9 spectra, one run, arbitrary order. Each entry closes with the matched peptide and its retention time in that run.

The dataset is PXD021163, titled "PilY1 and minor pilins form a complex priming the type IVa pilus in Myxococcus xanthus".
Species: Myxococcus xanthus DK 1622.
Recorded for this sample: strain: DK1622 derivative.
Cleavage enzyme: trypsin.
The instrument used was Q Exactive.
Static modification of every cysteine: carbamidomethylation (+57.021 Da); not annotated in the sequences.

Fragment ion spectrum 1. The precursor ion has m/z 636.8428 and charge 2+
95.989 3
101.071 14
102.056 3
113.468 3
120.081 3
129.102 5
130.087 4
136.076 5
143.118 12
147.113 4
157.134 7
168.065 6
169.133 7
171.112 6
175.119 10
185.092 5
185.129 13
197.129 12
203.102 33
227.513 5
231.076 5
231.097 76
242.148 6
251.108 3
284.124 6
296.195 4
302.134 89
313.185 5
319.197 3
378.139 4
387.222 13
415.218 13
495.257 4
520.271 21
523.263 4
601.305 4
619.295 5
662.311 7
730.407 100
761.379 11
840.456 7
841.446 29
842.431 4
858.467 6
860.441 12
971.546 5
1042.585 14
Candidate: TEALQPISNTAK
P(correct): 99%
Other possibilities: nothing close
Peak identities: 101.071 imm Q, 102.056 imm E, 129.102 y1-H2O+, 130.087 y1-NH3+, 147.113 y1+, 157.134 int(AL-CO), 185.129 int(AL), 203.102 a2+, 231.097 b2+, 242.148 int(LQ), 284.124 b3-H2O+, 302.134 b3+, 313.185 int(ALQ), 319.197 y3+, 387.222 a4+, 415.218 b4+, 520.271 y5+, 730.407 y7+, 841.446 y8-NH3+, 858.467 y8+, 971.546 y9+, 1042.585 y10+
Eluted at 19.4 min

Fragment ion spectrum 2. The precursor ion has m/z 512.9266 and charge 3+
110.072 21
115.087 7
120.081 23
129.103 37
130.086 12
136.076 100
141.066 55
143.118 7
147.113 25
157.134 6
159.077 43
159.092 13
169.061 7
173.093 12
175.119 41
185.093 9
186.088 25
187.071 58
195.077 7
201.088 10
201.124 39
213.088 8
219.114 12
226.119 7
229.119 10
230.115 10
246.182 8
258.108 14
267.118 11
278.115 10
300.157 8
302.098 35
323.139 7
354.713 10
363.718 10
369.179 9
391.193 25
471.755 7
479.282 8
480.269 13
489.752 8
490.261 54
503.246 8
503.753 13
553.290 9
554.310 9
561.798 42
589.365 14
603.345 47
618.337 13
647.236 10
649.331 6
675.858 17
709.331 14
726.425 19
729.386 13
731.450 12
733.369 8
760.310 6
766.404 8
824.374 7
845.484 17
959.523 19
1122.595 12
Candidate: ADDIYNNKIVSER
P(correct): 99%
Other possibilities: nothing close
Peak identities: 136.076 imm Y, 159.077 a2+, 169.061 b2-H2O+, 175.119 y1+, 187.071 b2+, 201.124 int(DI-CO), 229.119 int(DI), 278.115 int(YN), 302.098 b3+, 391.193 y3+, 471.755 y8-NH3++, 480.269 y8++, 490.261 y4+, 553.290 y9-NH3++, 561.798 y9++, 603.345 y5+, 618.337 y10++, 675.858 y11++, 731.450 y6+, 733.369 y12++, 845.484 y7+, 959.523 y8+, 1122.595 y9+
Eluted at 20.2 min

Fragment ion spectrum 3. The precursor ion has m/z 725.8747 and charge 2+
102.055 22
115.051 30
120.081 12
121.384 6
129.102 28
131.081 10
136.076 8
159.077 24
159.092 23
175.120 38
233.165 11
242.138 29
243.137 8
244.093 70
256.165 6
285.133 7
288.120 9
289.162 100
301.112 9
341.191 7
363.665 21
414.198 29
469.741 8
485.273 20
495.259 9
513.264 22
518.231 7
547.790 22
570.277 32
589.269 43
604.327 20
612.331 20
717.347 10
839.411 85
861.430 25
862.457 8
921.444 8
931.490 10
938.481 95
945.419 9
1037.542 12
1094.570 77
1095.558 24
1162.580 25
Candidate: GGELGVVLHANDNR
P(correct): 99%
Other possibilities: nothing close
Peak identities: 102.055 imm E, 115.051 b2+, 175.120 y1+, 244.093 b3+, 256.165 int(GVV), 289.162 y2+, 301.112 int(AND), 414.198 b5+, 469.741 y8++, 485.273 a6+, 495.259 b6-H2O+, 513.264 b6+, 518.231 y4+, 547.790 y10++, 589.269 y5+, 604.327 y11++, 612.331 b7+, 717.347 parent-NH3++, 839.411 y7+, 921.444 y8-NH3+, 938.481 y8+, 1037.542 y9+, 1094.570 y10+, 1162.580 b12+
Eluted at 26.1 min

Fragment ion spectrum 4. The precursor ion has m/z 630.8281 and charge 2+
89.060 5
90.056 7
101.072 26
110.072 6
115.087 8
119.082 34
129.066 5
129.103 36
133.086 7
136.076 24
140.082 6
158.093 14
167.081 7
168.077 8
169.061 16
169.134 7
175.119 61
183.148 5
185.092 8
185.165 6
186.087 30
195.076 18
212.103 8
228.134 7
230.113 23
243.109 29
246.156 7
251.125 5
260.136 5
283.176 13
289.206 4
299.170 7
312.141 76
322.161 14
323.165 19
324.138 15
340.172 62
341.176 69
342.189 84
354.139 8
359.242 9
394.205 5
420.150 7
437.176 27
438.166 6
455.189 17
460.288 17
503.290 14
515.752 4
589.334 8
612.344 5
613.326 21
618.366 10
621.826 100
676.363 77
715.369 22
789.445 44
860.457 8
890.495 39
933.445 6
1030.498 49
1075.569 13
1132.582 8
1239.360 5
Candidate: QGGQTLSETLAR
P(correct): 99%
Other possibilities: nothing close
Peak identities: 101.072 a1+, 158.093 a2+, 168.077 b2-H2O+, 169.061 b2-NH3+, 175.119 y1+, 186.087 b2+, 212.103 int(QT-H2O), 230.113 int(QT), 243.109 b3+, 246.156 y2+, 354.139 b4-NH3+, 359.242 y3+, 455.189 b5-NH3+, 460.288 y4+, 589.334 y5+, 621.826 parent-H2O++, 676.363 y6+, 789.445 y7+, 890.495 y8+, 1075.569 y10+
Eluted at 21.7 min

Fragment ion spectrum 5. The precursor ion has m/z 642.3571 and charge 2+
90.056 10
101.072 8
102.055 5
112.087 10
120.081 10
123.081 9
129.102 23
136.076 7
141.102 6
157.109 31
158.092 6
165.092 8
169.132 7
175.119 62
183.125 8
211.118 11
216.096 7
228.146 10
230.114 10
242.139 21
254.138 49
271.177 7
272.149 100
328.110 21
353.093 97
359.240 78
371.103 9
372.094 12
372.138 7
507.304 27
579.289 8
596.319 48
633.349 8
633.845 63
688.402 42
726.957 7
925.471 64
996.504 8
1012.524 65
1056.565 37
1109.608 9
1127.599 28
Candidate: RAPVGDLTDAIR
P(correct): 99%
Other possibilities: nothing close
Peak identities: 112.087 imm R-NH3, 157.109 y1-H2O+, 158.092 y1-NH3+, 175.119 y1+, 211.118 b2-NH3+, 228.146 b2+, 271.177 y2-NH3+, 359.240 y3+, 579.289 b6-NH3+, 596.319 b6+, 633.349 parent-H2O++, 633.845 parent-NH3++, 688.402 y6+, 925.471 b9+, 996.504 b10+, 1056.565 y10+, 1109.608 b11+, 1127.599 y11+
Eluted at 28.1 min

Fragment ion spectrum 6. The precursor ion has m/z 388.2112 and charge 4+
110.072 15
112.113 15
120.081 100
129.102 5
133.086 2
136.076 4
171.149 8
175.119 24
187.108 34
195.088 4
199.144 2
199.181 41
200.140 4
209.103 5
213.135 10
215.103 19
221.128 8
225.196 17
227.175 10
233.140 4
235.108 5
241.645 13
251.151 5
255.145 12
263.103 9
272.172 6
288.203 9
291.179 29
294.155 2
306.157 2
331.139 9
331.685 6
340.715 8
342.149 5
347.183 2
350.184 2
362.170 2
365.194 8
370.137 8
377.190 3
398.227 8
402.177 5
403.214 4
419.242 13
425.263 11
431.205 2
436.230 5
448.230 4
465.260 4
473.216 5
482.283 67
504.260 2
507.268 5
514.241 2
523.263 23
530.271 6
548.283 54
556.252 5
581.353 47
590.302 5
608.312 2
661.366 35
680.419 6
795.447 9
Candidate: NLHAATFDVVGHLR
P(correct): 99%
Other possibilities: nothing close
Peak identities: 110.072 imm H, 120.081 imm F, 171.149 int(VV-CO), 175.119 y1+, 187.108 int(DV-CO), 195.088 int(GH), 199.144 int(VV), 200.140 a2+, 209.103 int(HA), 213.135 y3++, 215.103 int(DV), 235.108 int(FD-CO), 241.645 y4++, 251.151 int(LH), 263.103 int(FD), 288.203 y2+, 291.179 y5++, 294.155 int(VGH), 340.715 y6++, 347.183 b3-H2O+, 362.170 int(FDV), 365.194 b3+, 398.227 y7++, 425.263 y3+, 436.230 b4+, 465.260 y4-NH3+, 482.283 y4+, 507.268 b5+, 581.353 y5+, 590.302 b6-H2O+, 608.312 b6+, 680.419 y6+, 795.447 y7+
Eluted at 34.0 min

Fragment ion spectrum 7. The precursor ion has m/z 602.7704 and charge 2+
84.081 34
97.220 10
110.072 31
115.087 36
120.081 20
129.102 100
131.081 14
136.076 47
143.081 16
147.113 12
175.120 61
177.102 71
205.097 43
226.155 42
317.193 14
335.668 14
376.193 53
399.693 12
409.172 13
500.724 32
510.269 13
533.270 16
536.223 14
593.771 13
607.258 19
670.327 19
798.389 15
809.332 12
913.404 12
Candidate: GFSDGAHTDAAR
P(correct): 99%
Other possibilities: nothing close
Peak identities: 110.072 imm H, 115.087 int(AA-CO), 120.081 imm F, 143.081 int(AA), 175.120 y1+, 177.102 a2+, 205.097 b2+, 317.193 y3+, 335.668 y6++, 399.693 y8++, 500.724 y10++, 533.270 y5+, 593.771 parent-H2O++, 670.327 y6+, 798.389 y8+, 913.404 y9+
Eluted at 6.6 min

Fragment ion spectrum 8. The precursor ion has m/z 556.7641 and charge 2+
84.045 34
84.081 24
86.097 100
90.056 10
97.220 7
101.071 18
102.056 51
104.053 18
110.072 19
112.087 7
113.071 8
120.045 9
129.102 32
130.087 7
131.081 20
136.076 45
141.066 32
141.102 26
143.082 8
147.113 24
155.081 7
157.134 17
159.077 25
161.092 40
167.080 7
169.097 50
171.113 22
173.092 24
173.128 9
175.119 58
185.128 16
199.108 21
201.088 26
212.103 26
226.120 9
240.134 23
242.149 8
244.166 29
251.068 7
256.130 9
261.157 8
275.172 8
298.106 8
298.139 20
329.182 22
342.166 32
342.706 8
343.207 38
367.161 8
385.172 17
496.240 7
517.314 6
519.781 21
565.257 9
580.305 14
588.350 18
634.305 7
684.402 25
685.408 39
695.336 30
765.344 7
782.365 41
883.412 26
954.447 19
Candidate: GTATSDEYLR
P(correct): 99%
Other possibilities: nothing close
Peak identities: 84.045 imm E-H2O, 86.097 imm L/I, 102.056 imm E, 112.087 imm R-NH3, 131.081 a2+, 136.076 imm Y, 141.066 b2-H2O+, 159.077 b2+, 175.119 y1+, 212.103 b3-H2O+, 580.305 y4+, 695.336 y5+, 765.344 y6-NH3+, 782.365 y6+, 883.412 y7+, 954.447 y8+
Eluted at 15.2 min

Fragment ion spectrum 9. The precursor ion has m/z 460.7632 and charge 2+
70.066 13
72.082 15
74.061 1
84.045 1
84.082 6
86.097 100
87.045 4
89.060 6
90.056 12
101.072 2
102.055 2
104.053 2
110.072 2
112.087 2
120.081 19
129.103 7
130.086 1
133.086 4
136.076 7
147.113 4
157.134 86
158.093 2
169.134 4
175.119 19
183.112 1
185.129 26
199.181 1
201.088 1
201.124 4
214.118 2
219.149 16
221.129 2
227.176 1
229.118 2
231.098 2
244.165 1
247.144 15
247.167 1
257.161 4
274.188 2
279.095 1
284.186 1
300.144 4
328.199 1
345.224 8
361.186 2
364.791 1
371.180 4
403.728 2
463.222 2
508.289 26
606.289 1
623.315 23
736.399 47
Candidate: AILDYAVR
P(correct): 99%
Other possibilities: nothing close
Peak identities: 72.082 imm V, 86.097 imm L/I, 112.087 imm R-NH3, 136.076 imm Y, 157.134 a2+, 158.093 y1-NH3+, 175.119 y1+, 185.129 b2+, 199.181 int(IL-CO), 201.124 int(LD-CO), 227.176 int(IL), 229.118 int(LD), 257.161 y2-NH3+, 274.188 y2+, 328.199 y3-NH3+, 345.224 y3+, 463.222 int(LDYA), 508.289 y4+, 606.289 y5-NH3+, 623.315 y5+, 736.399 y6+
Eluted at 32.8 min